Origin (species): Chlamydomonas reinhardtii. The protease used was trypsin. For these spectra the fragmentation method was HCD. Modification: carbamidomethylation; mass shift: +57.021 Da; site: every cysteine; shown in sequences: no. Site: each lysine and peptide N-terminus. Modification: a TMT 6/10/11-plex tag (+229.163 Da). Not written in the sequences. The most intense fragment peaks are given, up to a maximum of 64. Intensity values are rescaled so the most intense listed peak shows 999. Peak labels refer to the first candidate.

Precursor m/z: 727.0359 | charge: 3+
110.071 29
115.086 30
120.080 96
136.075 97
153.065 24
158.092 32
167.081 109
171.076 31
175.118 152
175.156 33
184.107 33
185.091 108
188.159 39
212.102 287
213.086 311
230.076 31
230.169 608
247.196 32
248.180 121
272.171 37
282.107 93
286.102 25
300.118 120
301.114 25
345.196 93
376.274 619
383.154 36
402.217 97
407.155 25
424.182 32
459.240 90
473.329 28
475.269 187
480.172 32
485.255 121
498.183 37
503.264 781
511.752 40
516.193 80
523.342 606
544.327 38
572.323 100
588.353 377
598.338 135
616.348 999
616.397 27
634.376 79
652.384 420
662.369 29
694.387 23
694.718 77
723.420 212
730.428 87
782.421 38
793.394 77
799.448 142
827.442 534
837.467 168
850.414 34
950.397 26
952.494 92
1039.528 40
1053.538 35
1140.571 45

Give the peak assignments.
Imm-F	120.080
int(PN-CO)	184.107
int(PD-CO)	185.091
int(PN)	212.102
int(PD)	213.086
int(DN)	230.076
cleaved tag	230.169
int(PDS-H2O)	282.107
int(PDS)	300.118
int(DNA)	301.114
b1	345.196
y1	376.274
b2	402.217
int(PNPD)	424.182
a3	475.269
b3-H2O	485.255
b3	503.264
int(PDSTD)	516.193
y2	523.342
a4	588.353
b4-H2O	598.338
b4	616.348
y3-H2O	634.376
y3	652.384
y4	723.420
a6	799.448
b6	827.442
y5	837.467
y6	952.494
b8	1039.528
y7	1053.538
y8	1140.571

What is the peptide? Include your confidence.
DGTLPNPDSTDNAEFK
ID confidence: 99%

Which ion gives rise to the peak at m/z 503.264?
m/z: 503.264 | Ion: b3 | Description: the first 3 residues (DGT), charge 1+

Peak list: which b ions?
b1, b2, b3, b4, b6 and b8.

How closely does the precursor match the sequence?
The error is +0.6 ppm, given a calculated m/z of 727.0355.